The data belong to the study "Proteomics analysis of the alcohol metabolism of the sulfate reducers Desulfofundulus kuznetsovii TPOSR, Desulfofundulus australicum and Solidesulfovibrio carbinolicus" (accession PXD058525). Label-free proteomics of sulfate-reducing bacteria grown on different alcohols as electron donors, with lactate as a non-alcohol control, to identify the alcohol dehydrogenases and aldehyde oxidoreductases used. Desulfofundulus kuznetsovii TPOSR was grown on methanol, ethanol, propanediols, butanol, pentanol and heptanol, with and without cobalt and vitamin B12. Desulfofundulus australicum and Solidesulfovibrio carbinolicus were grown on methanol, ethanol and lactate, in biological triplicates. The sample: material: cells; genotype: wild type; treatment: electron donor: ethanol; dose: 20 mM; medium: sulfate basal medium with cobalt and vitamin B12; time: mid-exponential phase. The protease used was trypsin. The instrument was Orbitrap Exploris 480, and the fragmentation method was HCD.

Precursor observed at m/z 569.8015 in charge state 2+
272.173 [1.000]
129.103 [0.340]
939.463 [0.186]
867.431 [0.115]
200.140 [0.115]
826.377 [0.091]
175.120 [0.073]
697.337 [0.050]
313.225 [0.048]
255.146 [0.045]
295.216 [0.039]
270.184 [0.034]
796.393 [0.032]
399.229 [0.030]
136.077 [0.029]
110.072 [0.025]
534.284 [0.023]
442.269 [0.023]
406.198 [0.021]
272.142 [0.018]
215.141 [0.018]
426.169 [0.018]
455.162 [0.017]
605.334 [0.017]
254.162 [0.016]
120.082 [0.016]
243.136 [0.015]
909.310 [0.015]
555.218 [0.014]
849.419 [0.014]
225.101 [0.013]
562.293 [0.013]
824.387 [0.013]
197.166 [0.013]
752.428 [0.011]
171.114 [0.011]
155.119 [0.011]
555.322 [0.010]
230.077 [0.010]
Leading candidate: AKLEYFDPR
ID confidence: near certain, 99%
Modifications: none | Molecular formula: C53H79N13O15 | Bond coverage: 7 of 8 | Measured neutral mass: 1137.588 Da
Identified fragments:
- imm. F, 120.082
- imm. Y, 136.077
- y1, 175.120
- b2, 200.140
- int LE-28, 215.141
- int LE, 243.136
- y2-18, 254.162
- y2-17, 255.146
- y2, 272.173
- b3-18, 295.216
- b3, 313.225
- int LEY, 406.198
- int YFD, 426.169
- b4, 442.269
- y8(2+), 534.284
- b5, 605.334
- y5, 697.337
- y6, 826.377
- b7-18, 849.419
- b7, 867.431
- y7, 939.463